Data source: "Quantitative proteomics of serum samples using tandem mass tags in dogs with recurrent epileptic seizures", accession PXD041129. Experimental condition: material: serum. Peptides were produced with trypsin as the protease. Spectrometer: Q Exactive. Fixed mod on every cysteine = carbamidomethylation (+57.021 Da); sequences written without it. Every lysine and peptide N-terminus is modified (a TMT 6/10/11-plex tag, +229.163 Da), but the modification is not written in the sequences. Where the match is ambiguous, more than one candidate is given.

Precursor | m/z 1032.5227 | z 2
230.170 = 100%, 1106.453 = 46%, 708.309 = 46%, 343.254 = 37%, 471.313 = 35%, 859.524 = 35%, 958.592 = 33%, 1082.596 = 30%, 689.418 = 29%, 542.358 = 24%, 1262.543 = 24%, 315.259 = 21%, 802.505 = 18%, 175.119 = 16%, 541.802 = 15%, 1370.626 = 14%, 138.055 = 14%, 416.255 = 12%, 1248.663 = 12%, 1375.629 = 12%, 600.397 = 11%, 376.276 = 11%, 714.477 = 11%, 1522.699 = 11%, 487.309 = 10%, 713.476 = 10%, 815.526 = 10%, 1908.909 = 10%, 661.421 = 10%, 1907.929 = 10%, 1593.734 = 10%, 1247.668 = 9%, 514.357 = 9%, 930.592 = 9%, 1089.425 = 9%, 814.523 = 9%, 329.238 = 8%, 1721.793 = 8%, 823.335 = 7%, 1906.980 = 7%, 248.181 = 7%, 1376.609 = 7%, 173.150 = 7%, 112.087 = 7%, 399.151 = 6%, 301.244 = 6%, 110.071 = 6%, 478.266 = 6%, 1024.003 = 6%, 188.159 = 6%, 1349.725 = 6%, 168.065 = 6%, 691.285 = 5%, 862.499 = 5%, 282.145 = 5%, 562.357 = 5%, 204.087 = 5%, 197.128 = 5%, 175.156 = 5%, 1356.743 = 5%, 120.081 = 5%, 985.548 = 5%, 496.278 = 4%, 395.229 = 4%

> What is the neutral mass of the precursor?
Subtract 1.00728 from the m/z and multiply the result by 2: 2063.031 Da.

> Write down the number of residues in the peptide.
The peptide is 17 residues long.

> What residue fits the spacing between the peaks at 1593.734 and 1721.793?
That is a gap of 128.059, so it matches glutamine (Q) (residue mass 128.059).

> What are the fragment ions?
112.087 (Imm-R-NH3), 120.081 (Imm-F), 175.119 (y1+), 197.128 (internal VP), 230.170 (tag ion), 315.259 (a1+), 343.254 (b1+), 399.151 (internal PGED), 471.313 (b2+), 514.357 (a3+), 661.421 (a4+), 689.418 (b4+), 691.285 (y6-NH3+), 708.309 (y6+), 802.505 (b5+), 823.335 (y7+), 859.524 (b6+), 930.592 (a7+), 958.592 (b7+), 1024.003 (precursor-NH3++), 1089.425 (y10-NH3+), 1106.453 (y10+), 1262.543 (y12+), 1356.743 (b11+), 1375.629 (y13+), 1522.699 (y14+), 1593.734 (y15+), 1721.793 (y16+)

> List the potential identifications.
LQAFLGVPGEDQGCTSR
Certainty: 0.99

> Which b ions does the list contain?
b1, b2, b4, b5, b6, b7 and b11.

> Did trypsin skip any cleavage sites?
None.

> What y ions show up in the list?
y1, y6, y7, y10, y12, y13, y14, y15 and y16.